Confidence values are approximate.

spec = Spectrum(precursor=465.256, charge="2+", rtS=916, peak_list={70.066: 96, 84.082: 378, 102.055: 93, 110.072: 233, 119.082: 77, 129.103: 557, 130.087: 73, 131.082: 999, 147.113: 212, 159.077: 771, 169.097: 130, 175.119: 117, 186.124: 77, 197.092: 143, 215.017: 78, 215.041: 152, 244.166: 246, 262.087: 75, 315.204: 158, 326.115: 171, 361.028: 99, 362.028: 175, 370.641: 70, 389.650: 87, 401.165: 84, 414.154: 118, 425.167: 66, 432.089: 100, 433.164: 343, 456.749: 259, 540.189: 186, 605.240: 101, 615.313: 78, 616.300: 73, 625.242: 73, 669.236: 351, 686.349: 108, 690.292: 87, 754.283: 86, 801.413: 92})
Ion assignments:
imm(P) 70.066
imm(K-NH3) 84.082
imm(E) 102.055
y1-H2O 129.103
y1-NH3 130.087
y1 147.113
b2-NH3 169.097
b2 186.124
y2 244.166
y3 315.204
prec-NH3^2 456.749
b6 615.313
y6 616.300
b7 686.349
y8 801.413
Candidates, best first:
1. KGKGEDAPK (99%)
Calculated mass: 928.4978 Da | Bond coverage: 6 of 8 | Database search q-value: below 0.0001 | Organism: Ectocarpus siliculosus | Observed mass: 928.497 Da | Residues whose order the peaks leave open: G4-D6

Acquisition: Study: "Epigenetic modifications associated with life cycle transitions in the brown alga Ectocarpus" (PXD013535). Sample origin: Ectocarpus siliculosus. The sample: strain: Ec32; material: histones from isolated nuclei; extract: acid-extracted histones, SDS-PAGE gel band, protease digest. Proteolytic enzyme: trypsin. Mass spectrometer Q Exactive HF-X, fragmentation HCD.